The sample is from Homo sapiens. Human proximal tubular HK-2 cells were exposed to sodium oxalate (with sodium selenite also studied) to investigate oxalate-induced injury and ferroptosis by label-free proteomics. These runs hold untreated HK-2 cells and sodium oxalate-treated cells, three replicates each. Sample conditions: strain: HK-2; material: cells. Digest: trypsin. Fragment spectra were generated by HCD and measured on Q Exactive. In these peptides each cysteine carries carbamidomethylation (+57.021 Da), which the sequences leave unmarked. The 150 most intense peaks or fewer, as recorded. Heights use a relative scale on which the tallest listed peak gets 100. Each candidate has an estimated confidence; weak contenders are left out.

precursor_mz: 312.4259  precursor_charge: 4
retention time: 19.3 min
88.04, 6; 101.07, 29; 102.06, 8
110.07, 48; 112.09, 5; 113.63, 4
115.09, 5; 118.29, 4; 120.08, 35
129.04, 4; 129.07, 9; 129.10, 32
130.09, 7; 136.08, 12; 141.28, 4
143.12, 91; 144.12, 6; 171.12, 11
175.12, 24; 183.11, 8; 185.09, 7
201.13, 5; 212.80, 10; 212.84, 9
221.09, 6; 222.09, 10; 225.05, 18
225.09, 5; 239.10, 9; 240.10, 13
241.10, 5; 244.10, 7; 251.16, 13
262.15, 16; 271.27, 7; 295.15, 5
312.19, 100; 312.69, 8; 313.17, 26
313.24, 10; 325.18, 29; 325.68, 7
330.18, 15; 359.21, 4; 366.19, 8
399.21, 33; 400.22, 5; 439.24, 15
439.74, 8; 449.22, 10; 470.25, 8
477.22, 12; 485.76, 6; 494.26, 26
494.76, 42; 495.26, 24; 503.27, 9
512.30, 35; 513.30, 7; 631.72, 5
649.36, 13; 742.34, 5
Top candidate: AGLQDLHIHSR
Assignment confidence: 0.99
Other contenders: n/a
Modifications: none; Molecular formula: C53H87N19O16; Calculated monoisotopic mass: 1245.6578 Da; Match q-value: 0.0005; Source protein: Adhesion G-protein coupled receptor G1 (ADGRG1, Q9Y653); Position in protein: 244-254; Measured neutral mass: 1245.674 Da; Termini: one end was not made by the enzyme; Residues the ladder does not order: A1-G2, D5-L6
Assigned peaks: 175.12 (y1), 262.15 (y2), 399.21 (y3), 512.30 (y4), 649.36 (y5), 325.18 (y5++), 439.24 (y7++), 503.27 (y8++), 129.07 (b2), 494.26 (y8-H2O++), 494.76 (y8-NH3++), 101.07 (a2), 143.12 (internal GL-CO), 171.12 (internal GL), 244.10 (internal QD), 88.04 (imm(D)), 110.07 (imm(H)), 112.09 (imm(R-NH3)), 144.12 (internal GL-CO M+1), 325.68 (y5++ M+1), 400.22 (y3 M+1), 439.74 (y7++ M+1), 495.26 (y8-NH3++ M+1)